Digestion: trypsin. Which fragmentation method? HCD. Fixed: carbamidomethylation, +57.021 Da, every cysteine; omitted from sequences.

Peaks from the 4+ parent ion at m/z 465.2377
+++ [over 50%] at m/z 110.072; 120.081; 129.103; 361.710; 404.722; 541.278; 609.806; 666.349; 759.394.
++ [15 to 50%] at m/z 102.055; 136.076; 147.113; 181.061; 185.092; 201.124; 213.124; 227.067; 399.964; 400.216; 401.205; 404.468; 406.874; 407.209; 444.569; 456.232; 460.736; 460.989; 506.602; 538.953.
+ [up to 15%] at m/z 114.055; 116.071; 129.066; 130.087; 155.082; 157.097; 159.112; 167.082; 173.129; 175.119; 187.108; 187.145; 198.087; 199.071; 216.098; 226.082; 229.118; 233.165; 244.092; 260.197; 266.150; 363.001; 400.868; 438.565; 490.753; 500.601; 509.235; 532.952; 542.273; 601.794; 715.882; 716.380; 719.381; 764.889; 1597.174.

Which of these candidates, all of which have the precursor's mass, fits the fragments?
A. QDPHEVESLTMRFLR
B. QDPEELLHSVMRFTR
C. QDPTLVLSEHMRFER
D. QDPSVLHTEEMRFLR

Candidate D, QDPSVLHTEEMRFLR.

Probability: 99%
Annotated peaks:
- y1, 175.119
- y5^2, 361.710
- y7^2, 490.753
- y8^2, 541.278
- y9^2, 609.806
- y9^3, 406.874
- y10^2, 666.349
- y10^3, 444.569
- y11^2, 715.882
- y12^2, 759.394
- y12^3, 506.602
- y13^3, 538.953
- y13^4, 404.468
- b2, 244.092
- b2-18, 226.082
- b2-17, 227.067
- b5-18, 509.235
- a2, 216.098
- prec-18^4, 460.736
- int PS-28, 157.097
- int SV-28, 159.112
- int PS-18, 167.082
- int PS, 185.092
- int SV, 187.108
- Imm-E, 102.055
- Imm-H, 110.072
- Imm-F, 120.081
- y13^4 13C, 404.722
- y9^3 13C, 407.209
- prec-18^4 13C, 460.989
- y11^2 13C, 716.380